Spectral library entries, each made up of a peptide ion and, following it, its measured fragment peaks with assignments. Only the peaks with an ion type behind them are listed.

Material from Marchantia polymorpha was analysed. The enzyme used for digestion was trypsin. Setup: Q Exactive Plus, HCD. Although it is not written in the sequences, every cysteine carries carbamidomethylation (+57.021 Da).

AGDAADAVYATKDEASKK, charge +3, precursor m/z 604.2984
[101.07, 264] "a2", [129.07, 546] "b2", [129.10, 355] "y1-H2O", [130.09, 184] "y1-NH3", [136.08, 508] "imm. Y", [143.08, 123] "AA internal",
[147.11, 277] "y1", [159.08, 184] "AS internal", [187.07, 241] "DA internal", [216.13, 139] "SK internal", [244.09, 999] "b3", [258.11, 195] "DAA internal",
[287.13, 190] "a4", [315.13, 272] "b4", [357.18, 105] "ADAV internal", [386.17, 133] "b5", [570.80, 300] "y10(2+)", [598.30, 110] "prec-H2O(3+)",
[620.33, 239] "y11(2+)", [655.85, 220] "y12(2+)", [677.34, 153] "y6", [713.36, 702] "y13(2+)", [748.88, 959] "y14(2+)", [784.40, 537] "y15(2+)",
[805.43, 116] "y7", [841.91, 373] "y16(2+)", [870.43, 499] "y17(2+)", [906.48, 158] "y8", [977.52, 224] "y9", [1140.59, 480] "y10"
Match confidence: high, 99%